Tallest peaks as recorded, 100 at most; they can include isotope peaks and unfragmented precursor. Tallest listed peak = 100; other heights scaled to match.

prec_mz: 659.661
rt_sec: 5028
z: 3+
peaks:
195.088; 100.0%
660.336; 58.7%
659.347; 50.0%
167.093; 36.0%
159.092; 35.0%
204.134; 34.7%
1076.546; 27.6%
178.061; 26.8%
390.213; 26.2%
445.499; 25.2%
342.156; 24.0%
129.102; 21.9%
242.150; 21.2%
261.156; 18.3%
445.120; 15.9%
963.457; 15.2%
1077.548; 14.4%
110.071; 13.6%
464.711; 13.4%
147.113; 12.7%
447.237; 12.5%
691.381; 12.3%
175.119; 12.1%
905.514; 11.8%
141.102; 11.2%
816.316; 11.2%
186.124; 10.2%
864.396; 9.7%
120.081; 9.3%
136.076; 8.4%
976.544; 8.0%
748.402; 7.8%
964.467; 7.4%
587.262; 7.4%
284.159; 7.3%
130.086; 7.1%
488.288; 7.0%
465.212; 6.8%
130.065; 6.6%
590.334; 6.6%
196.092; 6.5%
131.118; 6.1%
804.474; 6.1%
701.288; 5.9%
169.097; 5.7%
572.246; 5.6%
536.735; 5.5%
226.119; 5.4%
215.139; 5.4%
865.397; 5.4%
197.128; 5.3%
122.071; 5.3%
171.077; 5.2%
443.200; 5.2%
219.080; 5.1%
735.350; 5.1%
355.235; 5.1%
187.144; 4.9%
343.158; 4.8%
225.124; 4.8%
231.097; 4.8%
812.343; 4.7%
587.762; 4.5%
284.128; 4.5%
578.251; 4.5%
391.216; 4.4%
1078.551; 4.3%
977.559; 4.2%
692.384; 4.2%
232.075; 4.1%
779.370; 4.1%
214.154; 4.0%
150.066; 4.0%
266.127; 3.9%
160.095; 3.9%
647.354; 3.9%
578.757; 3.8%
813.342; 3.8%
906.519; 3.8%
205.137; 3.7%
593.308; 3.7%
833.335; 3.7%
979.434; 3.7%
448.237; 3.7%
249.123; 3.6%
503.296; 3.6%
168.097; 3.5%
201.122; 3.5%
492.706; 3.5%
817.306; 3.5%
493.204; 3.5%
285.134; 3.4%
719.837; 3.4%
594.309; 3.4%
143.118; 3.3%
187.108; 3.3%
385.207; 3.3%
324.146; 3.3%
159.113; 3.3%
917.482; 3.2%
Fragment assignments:
m/z 147.113: y1 +K
m/z 204.134: y2 +G
m/z 390.213: y3 +W
m/z 503.296: y4 +L
m/z 590.334: y5 +S
m/z 691.381: y6 +T
m/z 905.514: y8 +TI
m/z 976.544: y9 +A
m/z 195.088: b2 +GH
m/z 342.156: b3 +F
m/z 443.200: b4 +T
m/z 572.246: b5 +E
m/z 701.288: b6 +E
m/z 816.316: b7 +D
m/z 536.735: b9^2 +K[Carbamidomethyl]A
m/z 587.262: b10^2 +T
m/z 129.102: y1-18
m/z 130.086: y1-17
m/z 186.124: y2-18
m/z 187.108: y2-17
m/z 324.146: b3-18
m/z 492.706: b8-17^2
m/z 578.251: b10-18^2
m/z 167.093: a2
m/z 187.144: TI-28 internal
m/z 197.128: TI-18 internal
m/z 201.122: SL internal
m/z 215.139: TI internal
m/z 231.097: TE internal
m/z 249.123: FT internal
m/z 285.134: HF internal
m/z 110.071: H immonium
m/z 120.081: F immonium
m/z 159.092: W immonium
m/z 160.095: W immonium+i
m/z 168.097: a2+i
m/z 196.092: b2+i
m/z 205.137: y2+i
m/z 343.158: b3+i
m/z 391.216: y3+i
m/z 493.204: b8-17^2+i
m/z 578.757: b10-18^2+i
m/z 587.762: b10^2+i
m/z 692.384: y6+i
m/z 906.519: y8+i
Top candidate: GHFTEEDK[Carbamidomethyl]ATITSLWGK (good, 90%)
Elemental formula: C88H133N23O29; Monoisotopic mass: 1975.9640 Da; Share of listed intensity explained: 49%; Cleavages seen: 15 of 16; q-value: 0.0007; Observed mass: 1975.961 Da

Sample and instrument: The sample was sourced from Homo sapiens. The sample: material: umbilical artery; treatment: native (not decellularized). The protease used was trypsin. MS/MS on LTQ, fragmentation by HCD.